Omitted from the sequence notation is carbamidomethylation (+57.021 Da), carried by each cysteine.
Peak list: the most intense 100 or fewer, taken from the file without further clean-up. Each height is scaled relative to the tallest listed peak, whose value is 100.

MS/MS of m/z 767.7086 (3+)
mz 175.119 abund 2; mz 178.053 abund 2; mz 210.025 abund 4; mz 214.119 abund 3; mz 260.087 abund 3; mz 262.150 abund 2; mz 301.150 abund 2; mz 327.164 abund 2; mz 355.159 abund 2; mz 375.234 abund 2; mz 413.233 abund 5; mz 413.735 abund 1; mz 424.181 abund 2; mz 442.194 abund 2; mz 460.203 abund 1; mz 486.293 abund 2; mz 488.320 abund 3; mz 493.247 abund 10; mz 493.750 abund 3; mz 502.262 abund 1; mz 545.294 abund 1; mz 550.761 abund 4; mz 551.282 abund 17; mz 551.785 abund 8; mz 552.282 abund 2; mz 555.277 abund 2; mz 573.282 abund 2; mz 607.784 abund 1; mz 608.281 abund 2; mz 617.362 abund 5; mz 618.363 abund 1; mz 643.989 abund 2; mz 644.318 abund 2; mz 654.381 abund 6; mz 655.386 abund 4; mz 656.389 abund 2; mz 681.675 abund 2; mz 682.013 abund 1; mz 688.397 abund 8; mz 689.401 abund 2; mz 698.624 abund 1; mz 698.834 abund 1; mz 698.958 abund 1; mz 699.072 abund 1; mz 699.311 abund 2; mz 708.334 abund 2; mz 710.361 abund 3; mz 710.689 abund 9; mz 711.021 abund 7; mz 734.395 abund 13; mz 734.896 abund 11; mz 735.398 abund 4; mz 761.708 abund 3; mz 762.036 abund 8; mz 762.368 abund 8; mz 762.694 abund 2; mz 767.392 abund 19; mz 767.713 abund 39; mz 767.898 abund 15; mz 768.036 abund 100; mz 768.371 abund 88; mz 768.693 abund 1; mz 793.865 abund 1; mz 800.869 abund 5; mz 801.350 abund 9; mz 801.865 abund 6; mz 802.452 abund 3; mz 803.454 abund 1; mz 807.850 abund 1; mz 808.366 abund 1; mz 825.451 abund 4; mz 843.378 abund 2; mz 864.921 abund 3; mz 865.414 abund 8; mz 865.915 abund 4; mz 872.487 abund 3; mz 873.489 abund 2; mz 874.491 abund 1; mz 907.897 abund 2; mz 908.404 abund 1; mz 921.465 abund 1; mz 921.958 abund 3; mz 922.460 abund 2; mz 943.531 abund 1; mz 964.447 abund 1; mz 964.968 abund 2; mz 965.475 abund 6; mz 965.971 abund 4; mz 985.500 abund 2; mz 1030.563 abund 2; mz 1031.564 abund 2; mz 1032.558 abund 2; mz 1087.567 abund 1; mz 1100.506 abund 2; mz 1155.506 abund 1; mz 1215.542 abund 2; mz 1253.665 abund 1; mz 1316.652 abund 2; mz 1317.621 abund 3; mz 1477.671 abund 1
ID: GDSLSLKGETVNDCHAEIISR
How sure: almost certain
Calculated mass: 2300.1067 Da
Precursor error: -1.2 ppm
Backbone bonds with an ion: 16 of 20
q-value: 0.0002
Taxon: Homo sapiens
Precursor neutral mass: 2300.104 Da
Order not fixed by the main ion series: G1-D2, G8-V11
Peak annotations:
y1: 175.12
b3: 260.09
y2: 262.15
b4-H2O: 355.16
y3: 375.23
y7++: 413.23
y7++ isotope: 413.74
b5-H2O: 442.19
b5: 460.20
y4: 488.32
y8++: 493.25
y8++ isotope: 493.75
a6: 545.29
y9++: 550.76
b6-H2O: 555.28
b6: 573.28
y10++: 607.78
y5: 617.36
y5 isotope: 618.36
y6: 688.40
y6 isotope: 689.40
y12-H2O++: 698.83
y19+++: 710.36
precursor-H2O+++: 761.71
precursor-NH3+++: 762.04
precursor-NH3+++ isotope: 762.37
precursor+++: 767.71
y14++: 800.87
y7: 825.45
y15++: 864.92
y16++: 921.47
y17++: 964.97
y8: 985.50
b11: 1087.57
y9: 1100.51
b13: 1316.65

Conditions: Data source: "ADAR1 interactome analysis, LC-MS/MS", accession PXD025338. Source species: Homo sapiens. Conditions of this sample: strain: HEK-293T; material: cells. Digested with trypsin. How were the spectra acquired? On Q Exactive, using HCD.